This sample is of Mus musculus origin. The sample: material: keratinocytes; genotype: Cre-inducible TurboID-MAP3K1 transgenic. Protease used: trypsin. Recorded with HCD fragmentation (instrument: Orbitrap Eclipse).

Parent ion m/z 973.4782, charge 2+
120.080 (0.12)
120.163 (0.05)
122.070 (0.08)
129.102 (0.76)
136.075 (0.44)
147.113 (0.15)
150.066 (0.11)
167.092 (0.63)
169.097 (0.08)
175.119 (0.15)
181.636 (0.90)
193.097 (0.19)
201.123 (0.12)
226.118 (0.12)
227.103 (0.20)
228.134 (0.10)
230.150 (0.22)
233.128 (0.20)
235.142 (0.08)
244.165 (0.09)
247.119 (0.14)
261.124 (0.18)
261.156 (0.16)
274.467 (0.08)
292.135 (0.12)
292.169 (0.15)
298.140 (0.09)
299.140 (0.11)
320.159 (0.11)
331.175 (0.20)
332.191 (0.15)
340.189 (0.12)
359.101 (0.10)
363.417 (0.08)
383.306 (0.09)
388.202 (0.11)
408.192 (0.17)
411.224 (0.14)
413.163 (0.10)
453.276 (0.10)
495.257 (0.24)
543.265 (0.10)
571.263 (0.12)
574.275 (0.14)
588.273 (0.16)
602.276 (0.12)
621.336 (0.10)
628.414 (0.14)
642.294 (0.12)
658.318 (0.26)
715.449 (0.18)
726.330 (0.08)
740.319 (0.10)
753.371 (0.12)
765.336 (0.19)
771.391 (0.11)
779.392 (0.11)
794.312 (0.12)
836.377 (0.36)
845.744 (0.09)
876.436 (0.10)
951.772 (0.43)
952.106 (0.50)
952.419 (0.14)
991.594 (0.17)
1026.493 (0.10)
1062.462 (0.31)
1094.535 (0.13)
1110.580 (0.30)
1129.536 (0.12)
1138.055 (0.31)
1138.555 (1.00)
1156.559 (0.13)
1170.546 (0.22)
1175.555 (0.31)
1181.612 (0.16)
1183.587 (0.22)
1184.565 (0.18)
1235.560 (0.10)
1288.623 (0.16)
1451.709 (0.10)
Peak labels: 147.113 y1, 261.156 y2, 332.191 y3, 495.257 y4, 658.318 y5, 771.391 y6, 1110.580 y9, 1181.612 y10, 876.436 y14^2, 292.135 b2, 602.276 b4, 765.336 b5, 836.377 b6, 1062.462 b8, 1175.555 b9, 588.273 b9^2, 1288.623 b10, 1451.709 b11, 129.102 y1-H2O, 167.092 a1, 574.275 a4, 298.140 int(APE), 340.189 int(PEL), 408.192 int(PYF), 411.224 int(APEL), 642.294 int(PYFYA), 779.392 int(PELLYY), 120.080 immonium F, 136.075 immonium Y
What it could be:
  H(+57.02)PYFYAPELLYYANK (strong)
PTMs: carbamidomethylation on H1 | Formula: C96H128N20O24 | Monoisotopic mass: 1944.9410 Da | Mass error: +0.4 ppm | Intensity explained: 41% | Bond coverage: 12 of 14 | Precursor neutral mass: 1944.942 Da